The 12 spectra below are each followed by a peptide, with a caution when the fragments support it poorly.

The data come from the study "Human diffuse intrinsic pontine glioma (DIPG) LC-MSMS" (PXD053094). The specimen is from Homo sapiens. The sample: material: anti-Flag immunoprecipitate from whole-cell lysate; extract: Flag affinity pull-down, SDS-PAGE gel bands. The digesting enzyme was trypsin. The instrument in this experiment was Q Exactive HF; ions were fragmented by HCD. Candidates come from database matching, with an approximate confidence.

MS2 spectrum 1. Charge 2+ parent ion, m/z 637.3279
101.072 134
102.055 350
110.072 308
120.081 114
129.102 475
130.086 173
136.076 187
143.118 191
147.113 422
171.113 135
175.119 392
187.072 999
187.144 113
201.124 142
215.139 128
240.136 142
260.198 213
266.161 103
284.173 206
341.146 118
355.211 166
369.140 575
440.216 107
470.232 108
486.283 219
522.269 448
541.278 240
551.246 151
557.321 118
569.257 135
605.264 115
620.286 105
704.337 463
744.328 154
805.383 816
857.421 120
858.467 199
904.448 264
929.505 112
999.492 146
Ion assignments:
m/z 102.055: immonium E
m/z 110.072: immonium H
m/z 129.102: y1-H2O
m/z 130.086: y1-NH3
m/z 147.113: y1
m/z 240.136: b2-H2O
m/z 260.198: y2
m/z 999.492: y10-NH3
Suggested sequence: KEVHLGAC[Trioxidation]GALK
ID confidence: 0.30
Runners-up: QLQEDRKNDK 0.10; something else 0.60

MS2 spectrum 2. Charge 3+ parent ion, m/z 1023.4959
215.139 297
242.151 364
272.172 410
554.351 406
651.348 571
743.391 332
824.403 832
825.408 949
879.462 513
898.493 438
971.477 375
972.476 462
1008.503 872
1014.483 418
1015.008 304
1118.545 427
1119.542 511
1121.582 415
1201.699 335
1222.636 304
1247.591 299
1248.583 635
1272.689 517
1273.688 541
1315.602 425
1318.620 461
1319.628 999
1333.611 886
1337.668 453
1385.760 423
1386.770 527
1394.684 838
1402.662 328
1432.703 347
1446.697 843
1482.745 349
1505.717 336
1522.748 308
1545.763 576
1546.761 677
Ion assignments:
m/z 215.139: a2
m/z 651.348: y5
m/z 879.462: y7
m/z 1008.503: y8
m/z 1121.582: y9
m/z 1222.636: y10
m/z 1315.602: b11-H2O
m/z 1333.611: b11
m/z 1337.668: y11
m/z 1394.684: y12
m/z 1402.662: b24-H2O(2+)
m/z 1446.697: b12
m/z 1505.717: y13-NH3
m/z 1522.748: y13
m/z 1545.763: b13
m/z 1546.761: b13+i
Suggested sequence: LEQEFTEHFTAIVQGDTLEDIYNQVK at M+1
ID confidence: 0.85
Runners-up: something else 0.15

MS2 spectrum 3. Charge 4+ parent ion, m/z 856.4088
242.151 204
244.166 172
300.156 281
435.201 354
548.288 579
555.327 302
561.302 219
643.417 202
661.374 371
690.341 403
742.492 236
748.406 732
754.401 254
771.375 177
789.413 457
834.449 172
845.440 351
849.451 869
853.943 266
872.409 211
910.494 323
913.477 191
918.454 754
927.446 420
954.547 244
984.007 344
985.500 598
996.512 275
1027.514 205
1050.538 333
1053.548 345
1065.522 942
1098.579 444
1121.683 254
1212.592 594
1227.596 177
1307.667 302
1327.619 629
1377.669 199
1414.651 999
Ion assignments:
m/z 435.201: y3
m/z 548.288: y4
m/z 661.374: y5
m/z 748.406: y6
m/z 849.451: y7
m/z 996.512: y8
m/z 1053.548: y9
Suggested sequence: LSDQC[Propionamide]TGLQGFLVFHSFGGGTGSGFTSLLMER at M+2
ID confidence: 0.20
Runners-up: LSDQC[Propionamide]TGLQ[Deamidated]GFLVFHSFGGGTGSGFTSLLMER at M+1 0.20; LSDQ[Deamidated]C[Propionamide]TGLQGFLVFHSFGGGTGSGFTSLLMER at M+1 0.15; something else 0.45

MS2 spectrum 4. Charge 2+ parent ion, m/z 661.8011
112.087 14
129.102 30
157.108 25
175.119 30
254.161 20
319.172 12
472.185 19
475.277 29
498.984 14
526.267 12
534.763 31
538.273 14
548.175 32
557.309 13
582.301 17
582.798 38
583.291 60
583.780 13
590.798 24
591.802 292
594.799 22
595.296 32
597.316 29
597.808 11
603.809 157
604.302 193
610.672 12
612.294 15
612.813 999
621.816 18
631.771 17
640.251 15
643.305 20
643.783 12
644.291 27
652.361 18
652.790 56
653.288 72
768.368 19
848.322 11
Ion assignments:
m/z 112.087: immonium R-NH3
m/z 157.108: y1-H2O
m/z 175.119: y1
m/z 254.161: b2
m/z 319.172: y3
m/z 475.277: y4
m/z 534.763: y10-H3PO4(2+)
m/z 538.273: b5-H3PO4
m/z 612.813: precursor-H3PO4(2+)
m/z 652.790: precursor-H2O(2+)
m/z 653.288: precursor-NH3(2+)
m/z 848.322: b7
Suggested sequence: RPNTS[Phospho]PDRGSR
ID confidence: 0.65
Runners-up: RPNT[Phospho]SPDRGSR 0.05; something else 0.30

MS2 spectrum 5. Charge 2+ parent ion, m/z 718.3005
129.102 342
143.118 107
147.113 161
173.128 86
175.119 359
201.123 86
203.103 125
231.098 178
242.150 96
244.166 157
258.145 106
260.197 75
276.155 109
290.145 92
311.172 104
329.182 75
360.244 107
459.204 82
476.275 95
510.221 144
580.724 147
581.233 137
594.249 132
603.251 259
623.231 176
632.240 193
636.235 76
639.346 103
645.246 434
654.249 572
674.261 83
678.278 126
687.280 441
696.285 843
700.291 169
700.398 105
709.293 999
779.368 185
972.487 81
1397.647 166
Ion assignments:
m/z 129.102: y1-H2O
m/z 147.113: y1
m/z 203.103: a2
m/z 231.098: b2
m/z 258.145: y2-H2O
m/z 276.155: y2
m/z 510.221: y8(2+)
m/z 580.724: b10(2+)
m/z 594.249: y10-H2O(2+)
m/z 603.251: y10(2+)
m/z 636.235: b11-H2O(2+)
m/z 645.246: b11(2+)
m/z 709.293: precursor-H2O(2+)
Suggested sequence: TEADAEKTFEEK and a calcium ion in place of two protons (+37.947 Da), position not fixed by the fragments
ID confidence: 0.40
Runners-up: something else 0.60

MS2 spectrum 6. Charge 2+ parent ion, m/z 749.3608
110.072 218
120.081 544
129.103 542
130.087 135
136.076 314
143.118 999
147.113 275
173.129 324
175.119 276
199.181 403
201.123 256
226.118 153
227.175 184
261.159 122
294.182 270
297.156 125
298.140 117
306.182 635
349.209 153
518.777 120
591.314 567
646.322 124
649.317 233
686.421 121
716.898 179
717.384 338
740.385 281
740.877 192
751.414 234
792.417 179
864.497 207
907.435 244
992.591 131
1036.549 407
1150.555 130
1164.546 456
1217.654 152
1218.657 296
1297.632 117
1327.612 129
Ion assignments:
m/z 120.081: immonium F
m/z 129.103: y1-H2O
m/z 130.087: y1-NH3
m/z 136.076: immonium Y
m/z 143.118: a1
m/z 147.113: y1
m/z 294.182: y2
m/z 298.140: internal-PAE
m/z 306.182: a2
m/z 591.314: y5
m/z 1164.546: y10
m/z 1327.612: y11
Suggested sequence: [Carbamidomethyl]-LYSEDELPAEFK
ID confidence: 0.40
Runners-up: something else 0.60

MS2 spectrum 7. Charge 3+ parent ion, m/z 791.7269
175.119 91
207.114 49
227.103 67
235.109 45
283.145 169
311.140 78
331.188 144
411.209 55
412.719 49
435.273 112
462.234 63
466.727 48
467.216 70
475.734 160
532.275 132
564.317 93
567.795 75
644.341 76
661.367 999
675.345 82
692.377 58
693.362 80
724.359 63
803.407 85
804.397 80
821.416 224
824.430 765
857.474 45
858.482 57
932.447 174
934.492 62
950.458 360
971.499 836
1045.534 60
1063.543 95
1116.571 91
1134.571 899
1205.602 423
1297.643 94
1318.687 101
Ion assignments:
m/z 175.119: y1
m/z 567.795: b10(2+)
m/z 675.345: b12(2+)
m/z 1116.571: b10-H2O
m/z 1134.571: b10
Suggested sequence: ALRSDSYVELSQYRDQHFR at M+3
ID confidence: 0.35
Runners-up: something else 0.65

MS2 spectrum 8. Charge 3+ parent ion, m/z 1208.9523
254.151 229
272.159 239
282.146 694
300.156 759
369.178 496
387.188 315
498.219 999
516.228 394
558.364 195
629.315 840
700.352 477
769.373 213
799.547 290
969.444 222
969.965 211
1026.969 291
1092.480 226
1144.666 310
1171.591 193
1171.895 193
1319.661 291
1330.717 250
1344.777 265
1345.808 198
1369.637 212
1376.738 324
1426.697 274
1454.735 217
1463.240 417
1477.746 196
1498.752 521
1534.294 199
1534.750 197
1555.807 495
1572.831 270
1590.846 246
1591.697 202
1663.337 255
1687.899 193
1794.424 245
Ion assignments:
m/z 558.364: y5
m/z 799.547: y7
m/z 969.444: b17(2+)
m/z 1026.969: b18(2+)
m/z 1144.666: y10
m/z 1344.777: y12
m/z 1687.899: y15
Suggested sequence: ASVS[Phospho]ELAC[Propionamide]IYSALILHDDEVTVTEDKINALIK
ID confidence: 0.35
Runners-up: AS[Phospho]VSELAC[Propionamide]IYSALILHDDEVTVTEDKINALIK 0.10; ASVSELAC[Propionamide]IYS[Phospho]ALILHDDEVTVTEDKINALIK 0.05; something else 0.50

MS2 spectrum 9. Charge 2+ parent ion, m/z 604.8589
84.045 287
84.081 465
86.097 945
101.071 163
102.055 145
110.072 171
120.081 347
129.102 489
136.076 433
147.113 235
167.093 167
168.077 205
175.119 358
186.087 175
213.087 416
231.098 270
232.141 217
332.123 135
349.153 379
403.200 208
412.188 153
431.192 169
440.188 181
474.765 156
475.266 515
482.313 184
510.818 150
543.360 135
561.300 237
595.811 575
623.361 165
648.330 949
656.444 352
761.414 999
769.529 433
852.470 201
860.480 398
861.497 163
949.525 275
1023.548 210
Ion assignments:
m/z 86.097: immonium L/I
m/z 110.072: immonium H
m/z 175.119: y1
m/z 440.188: b4
m/z 482.313: y9(2+)
m/z 543.360: y5
m/z 656.444: y6
m/z 769.529: y7
Suggested sequence: [Carbamidomethyl]-TSGHLLLGVVR
ID confidence: 0.20
Runners-up: TSGH[Carbamidomethyl]LLLGVVR 0.05; something else 0.75

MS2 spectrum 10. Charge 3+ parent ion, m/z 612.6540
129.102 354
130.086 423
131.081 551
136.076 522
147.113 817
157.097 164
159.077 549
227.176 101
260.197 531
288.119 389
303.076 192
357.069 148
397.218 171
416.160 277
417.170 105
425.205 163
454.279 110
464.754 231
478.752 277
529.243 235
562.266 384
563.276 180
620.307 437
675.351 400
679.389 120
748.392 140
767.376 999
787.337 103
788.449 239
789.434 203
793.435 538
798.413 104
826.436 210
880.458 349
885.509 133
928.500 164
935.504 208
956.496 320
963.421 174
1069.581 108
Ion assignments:
m/z 129.102: y1-H2O
m/z 130.086: y1-NH3
m/z 136.076: immonium Y
m/z 147.113: y1
m/z 157.097: a2
m/z 260.197: y2
m/z 397.218: b7(2+)
m/z 454.279: b4
m/z 478.752: b8(2+)
m/z 620.307: y5
m/z 679.389: b6
m/z 767.376: y6
m/z 793.435: b7
m/z 826.436: y13(2+)
m/z 880.458: y7
m/z 928.500: a8
m/z 956.496: b8
m/z 1069.581: b9
Suggested sequence: SPLRPQNYLFGC[Propionamide]ELK
ID confidence: 0.99
Runners-up: nothing close

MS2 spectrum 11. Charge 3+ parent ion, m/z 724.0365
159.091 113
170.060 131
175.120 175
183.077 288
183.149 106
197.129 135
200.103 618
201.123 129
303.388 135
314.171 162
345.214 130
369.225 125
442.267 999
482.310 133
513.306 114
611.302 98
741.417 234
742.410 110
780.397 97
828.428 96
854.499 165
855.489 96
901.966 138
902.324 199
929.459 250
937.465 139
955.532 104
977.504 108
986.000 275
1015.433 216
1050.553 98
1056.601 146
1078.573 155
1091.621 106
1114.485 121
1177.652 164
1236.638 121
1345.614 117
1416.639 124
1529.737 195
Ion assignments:
m/z 183.077: b2-NH3
m/z 200.103: b2
m/z 201.123: internal-LS
m/z 345.214: y3
m/z 442.267: y4
m/z 513.306: y5
m/z 741.417: y7
m/z 828.428: y15(2+)
m/z 854.499: y8
m/z 929.459: y17(2+)
m/z 986.000: y18(2+)
m/z 1015.433: b9
m/z 1056.601: y10
Suggested sequence: AQLSDYSDIVTTLDLAPPTK with a sodium ion in place of a proton (+21.982 Da) (unlocalised)
ID confidence: 0.90
Runners-up: nothing close

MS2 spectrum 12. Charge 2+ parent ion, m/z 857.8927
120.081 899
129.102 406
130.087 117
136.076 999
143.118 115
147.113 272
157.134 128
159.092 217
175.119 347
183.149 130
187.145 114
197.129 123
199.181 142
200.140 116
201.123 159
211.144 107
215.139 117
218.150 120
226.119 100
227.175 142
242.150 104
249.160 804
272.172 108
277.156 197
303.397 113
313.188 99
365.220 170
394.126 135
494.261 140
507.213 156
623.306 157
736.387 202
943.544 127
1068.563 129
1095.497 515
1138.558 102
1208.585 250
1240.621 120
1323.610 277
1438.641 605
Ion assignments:
m/z 120.081: immonium F
m/z 129.102: y1-H2O
m/z 130.087: y1-NH3
m/z 136.076: immonium Y
m/z 147.113: y1
m/z 200.140: y2-H2O
m/z 201.123: y2-NH3
m/z 218.150: y2
m/z 249.160: a2
m/z 277.156: b2
m/z 365.220: y3
m/z 394.126: internal-YDD
m/z 494.261: y4
m/z 507.213: b4
m/z 623.306: y5
m/z 736.387: y6
m/z 1095.497: y9
m/z 1208.585: y10
m/z 1323.610: y11
m/z 1438.641: y12
Suggested sequence: LYDDID[Dehydrated]FDIEEFAK
ID confidence: 0.45
Runners-up: LYDDIDFD[Dehydrated]IEEFAK 0.45